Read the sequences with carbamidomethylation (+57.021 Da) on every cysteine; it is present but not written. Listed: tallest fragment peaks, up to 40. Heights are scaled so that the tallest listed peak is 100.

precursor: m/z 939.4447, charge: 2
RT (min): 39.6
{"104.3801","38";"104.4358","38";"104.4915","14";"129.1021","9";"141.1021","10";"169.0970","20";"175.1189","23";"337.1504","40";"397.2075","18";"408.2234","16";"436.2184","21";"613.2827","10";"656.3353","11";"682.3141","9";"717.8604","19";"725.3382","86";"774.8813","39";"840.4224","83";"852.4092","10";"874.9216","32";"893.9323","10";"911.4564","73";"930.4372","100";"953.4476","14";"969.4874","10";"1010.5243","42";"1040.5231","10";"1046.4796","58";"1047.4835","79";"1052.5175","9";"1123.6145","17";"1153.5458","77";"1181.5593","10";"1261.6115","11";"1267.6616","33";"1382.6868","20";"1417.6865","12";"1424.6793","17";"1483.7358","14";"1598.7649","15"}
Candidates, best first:
1. EAENPREVLDQVCYR | confident
Molecular formula: C78H124N24O28S | Precursor mass error: +0.6 ppm | Matched intensity: 36% | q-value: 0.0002 | Protein's organism: Homo sapiens | Precursor neutral mass: 1876.875 Da
Explained peaks:
930.4372 precursor-H2O 2+
725.3382 y5
1153.5458 b10
774.8813 y12 2+
874.9216 y14 2+
175.1189 y1
717.8604 y11 2+
953.4476 y7
1417.6865 y11-NH3
1181.5593 y9
1052.5175 y8

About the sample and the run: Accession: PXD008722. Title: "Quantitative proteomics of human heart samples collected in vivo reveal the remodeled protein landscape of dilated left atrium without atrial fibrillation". Material from Homo sapiens was analysed. Conditions of this sample: material: right atrium biopsy; clinical group: mitral valve regurgitation; fraction: 1. The peptides come from proteins digested with trypsin. For these measurements the instrument was Q Exactive and fragmentation was done by HCD.